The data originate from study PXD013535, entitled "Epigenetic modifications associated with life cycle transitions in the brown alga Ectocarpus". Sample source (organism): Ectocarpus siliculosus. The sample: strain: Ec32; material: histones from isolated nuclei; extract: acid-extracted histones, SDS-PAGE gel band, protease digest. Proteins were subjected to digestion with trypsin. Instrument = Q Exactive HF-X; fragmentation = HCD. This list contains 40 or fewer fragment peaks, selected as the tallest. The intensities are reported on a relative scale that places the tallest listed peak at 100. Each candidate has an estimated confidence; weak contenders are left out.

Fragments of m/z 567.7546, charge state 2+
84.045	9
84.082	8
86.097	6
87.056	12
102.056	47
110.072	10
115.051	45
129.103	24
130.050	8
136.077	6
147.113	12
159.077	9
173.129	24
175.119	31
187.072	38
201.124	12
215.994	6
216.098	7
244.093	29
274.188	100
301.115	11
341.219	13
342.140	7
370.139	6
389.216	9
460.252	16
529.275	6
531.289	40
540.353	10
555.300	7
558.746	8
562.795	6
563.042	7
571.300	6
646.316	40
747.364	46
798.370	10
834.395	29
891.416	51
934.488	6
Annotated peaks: 175.12 = y1+ +R | 274.19 = y2+ +V | 389.22 = y3+ +D | 460.25 = y4+ +A | 531.29 = y5+ +A | 646.32 = y6+ +D | 747.36 = y7+ +T | 834.40 = y8+ +S | 891.42 = y9+ +G | 115.05 = b2+ +GG | 244.09 = b3+ +E | 301.12 = b4+ +G | 370.14 = b5-H2O+ | 87.06 = a2+ | 216.10 = a3+ | 558.75 = p-H2O++ | 159.08 = internal GE-CO | 187.07 = internal GE | 84.05 = immonium E-H2O | 102.06 = immonium E
Potential peptides:
1. GGEGSTDAADVR 99%
Mods: none
Precursor mass error: -0.2 ppm
Share of listed intensity explained: 75%
Bonds covered: 10 of 11
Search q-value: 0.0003
Source protein: Bcs1 aaa-type ATPase, putative (Esi_0002_0193, D7FQ69)
Precursor neutral mass: 1133.495 Da